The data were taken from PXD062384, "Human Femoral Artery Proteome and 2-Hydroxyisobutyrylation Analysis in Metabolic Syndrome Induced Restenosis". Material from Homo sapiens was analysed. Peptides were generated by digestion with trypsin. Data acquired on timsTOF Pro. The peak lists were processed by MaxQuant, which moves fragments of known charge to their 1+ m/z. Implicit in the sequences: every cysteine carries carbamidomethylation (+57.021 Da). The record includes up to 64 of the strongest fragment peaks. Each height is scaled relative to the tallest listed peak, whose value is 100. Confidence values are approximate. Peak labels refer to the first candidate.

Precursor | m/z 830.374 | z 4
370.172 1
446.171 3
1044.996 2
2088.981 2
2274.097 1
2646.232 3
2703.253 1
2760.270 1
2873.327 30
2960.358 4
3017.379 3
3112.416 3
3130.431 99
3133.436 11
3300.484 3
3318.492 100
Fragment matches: y22 (2088.981), y22(2+) (1044.996), y24 +GK (2274.097), y28 (2646.232), y29 +G (2703.253), y30 +G (2760.270), y31 +P(ox) (2873.327), y32 +S (2960.358), y33 +G (3017.379), b5 (446.171), precursor (3318.492)
Interpretation: GM(ox)PGSP(ox)GGP(ox)GSDGKP(ox)GPP(ox)GSQGESGRP(ox)GPP(ox)GPSGPR
Assignment confidence: very low
Other possibilities: GMP(ox)GSP(ox)GGP(ox)GSDGKP(ox)GPP(ox)GSQGESGRP(ox)GPPGPSGP(ox)R (very low)
Too few site-determining ions to place the modification firmly.
Neutral mass: 3317.467 Da